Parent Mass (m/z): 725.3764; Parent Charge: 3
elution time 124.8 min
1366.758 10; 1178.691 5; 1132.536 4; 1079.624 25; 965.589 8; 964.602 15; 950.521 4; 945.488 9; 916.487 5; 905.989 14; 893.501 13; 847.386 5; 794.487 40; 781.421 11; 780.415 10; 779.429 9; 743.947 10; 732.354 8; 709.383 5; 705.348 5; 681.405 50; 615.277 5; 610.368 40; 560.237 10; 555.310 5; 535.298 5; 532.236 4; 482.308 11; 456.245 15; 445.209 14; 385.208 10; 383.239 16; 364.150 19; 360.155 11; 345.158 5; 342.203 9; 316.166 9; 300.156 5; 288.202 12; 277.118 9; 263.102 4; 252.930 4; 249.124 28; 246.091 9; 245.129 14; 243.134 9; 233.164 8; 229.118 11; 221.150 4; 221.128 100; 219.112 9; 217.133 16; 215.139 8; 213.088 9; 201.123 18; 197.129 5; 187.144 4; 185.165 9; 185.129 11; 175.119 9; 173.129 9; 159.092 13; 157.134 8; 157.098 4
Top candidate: TFDPFAESTVDGIIAGAVHVK
P(correct): 99%
Calculated mass: 2173.1055 Da | Matched intensity: 64% | Bond coverage: 11 of 20 | Protein: Phosphoinositide phospholipase C (NEMVEDRAFT_v1g174, A7RXP6) | Protein positions: 571-591 | Precursor neutral mass: 2173.107 Da | Stretches of unproven order: T1-F2, P4-E7, S8-T9, G12-I13, G16-A17, H19-K21
Fragment matches:
157.134 → int. IA-28
173.129 → int. TV-28
185.129 → int. IA
201.123 → int. TV
213.088 → int. DP
217.133 → int. PF-28
219.112 → int. FA
221.128 → a2
245.129 → int. PF
249.124 → b2
263.102 → int. FD
316.166 → int. PFA
360.155 → int. FDP
364.150 → b3
383.239 → y3
385.208 → int. VDGI
445.209 → int. PFAE
482.308 → y4
610.368 → y6
681.405 → y7
794.487 → y8
905.989 → y18^2
964.602 → y10
1079.624 → y11
1178.691 → y12
1366.758 → y14

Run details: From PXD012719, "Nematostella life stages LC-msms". The specimen is from Nematostella vectensis. The proteins were cleaved with trypsin. Precursors were fragmented using HCD; instrument: Q Exactive.